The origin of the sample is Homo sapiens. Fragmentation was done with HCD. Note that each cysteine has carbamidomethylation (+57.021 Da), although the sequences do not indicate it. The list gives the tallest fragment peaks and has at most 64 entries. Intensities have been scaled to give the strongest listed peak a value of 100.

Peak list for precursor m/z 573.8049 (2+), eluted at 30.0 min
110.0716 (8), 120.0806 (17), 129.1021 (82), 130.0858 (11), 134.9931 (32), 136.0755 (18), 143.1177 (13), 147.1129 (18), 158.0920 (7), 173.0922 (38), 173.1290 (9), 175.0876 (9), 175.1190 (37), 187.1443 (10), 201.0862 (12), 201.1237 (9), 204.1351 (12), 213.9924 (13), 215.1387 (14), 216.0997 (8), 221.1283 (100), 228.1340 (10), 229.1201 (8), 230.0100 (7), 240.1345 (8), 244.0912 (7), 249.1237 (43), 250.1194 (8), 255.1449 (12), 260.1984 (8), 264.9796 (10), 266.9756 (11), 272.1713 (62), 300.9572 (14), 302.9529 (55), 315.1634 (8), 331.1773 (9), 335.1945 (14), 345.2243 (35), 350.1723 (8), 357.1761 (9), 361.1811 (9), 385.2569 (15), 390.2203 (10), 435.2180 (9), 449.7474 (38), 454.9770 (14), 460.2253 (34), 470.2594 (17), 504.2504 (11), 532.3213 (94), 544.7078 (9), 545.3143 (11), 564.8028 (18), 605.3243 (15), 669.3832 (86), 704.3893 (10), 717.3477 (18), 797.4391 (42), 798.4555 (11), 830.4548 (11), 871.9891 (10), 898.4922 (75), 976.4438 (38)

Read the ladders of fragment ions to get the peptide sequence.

The precursor ion at m/z 573.8049 carries charge 2+, so its neutral mass is 1145.595 Da.

y-ion series, C-terminus onward, starting at 19.018 (water plus a proton):
y1 175.1190: +156.1012 = R
y2 272.1713: +97.0523 = P
y3 385.2569: +113.0856 = L/I
y4 532.3213: +147.0644 = F
y5 669.3832: +137.0619 = H
y6 797.4391: +128.0559 = Q
y7 898.4922: +101.0531 = T
Last y -> MH+ (whole peptide): 248.11 = a gap, perhaps F + T

Starting from a proton (1.007), the b series reads from the N-terminus:
b2 249.1237: +248.1164 = a gap, perhaps F + T
b3 350.1723: +101.0486 = T

Together the steps give [248.1164 Da]TQHFLPR, with each open stretch written as its mass. L stands for leucine or isoleucine, which have the same mass.

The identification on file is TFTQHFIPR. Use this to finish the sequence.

248.1164: TF, 248.116 by calculation
Its calculated mass is 1145.598 Da, and the precursor gives 1145.595.

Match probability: 0.99
Peak assignments:
a_2 221.13
y_4 532.32
y_5 669.38
y_7 898.49
y_2 272.17
b_2 249.12
y_6 797.44
y_7++ 449.75
y_1 175.12
b_4-H2O 460.23
precursor-H2O++ 564.80
F immonium 120.08
y_3 385.26
y_5++ 335.19
y_2-NH3 255.14
b_3 350.17
H immonium 110.07
y_1-NH3 158.09